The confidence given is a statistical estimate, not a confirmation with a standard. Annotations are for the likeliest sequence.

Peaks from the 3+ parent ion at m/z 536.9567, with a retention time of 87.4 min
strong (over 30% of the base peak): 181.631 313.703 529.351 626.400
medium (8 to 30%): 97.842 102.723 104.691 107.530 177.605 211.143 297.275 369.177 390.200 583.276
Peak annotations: 529.351: y4; 626.400: y5; 313.703: y5^2; 583.276: b6; 211.143: internal-PL; 369.177: internal-PGVD
Proposed peptide: VPGVDDLTGEPLIQR, probability 60%
Precursor neutral mass: 1607.848 Da

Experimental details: This sample is of Arabidopsis thaliana origin. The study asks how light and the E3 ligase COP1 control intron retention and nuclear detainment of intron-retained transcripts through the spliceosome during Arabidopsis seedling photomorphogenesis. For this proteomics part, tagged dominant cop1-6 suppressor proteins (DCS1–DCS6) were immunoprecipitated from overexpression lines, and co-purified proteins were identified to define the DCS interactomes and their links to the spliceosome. Conditions of this sample: genotype: DCS2 overexpression (YFP tag); treatment: immunoprecipitation bait DCS2 (YFP tag). Digestion: trypsin. Data were collected with HCD fragmentation on Orbitrap Fusion.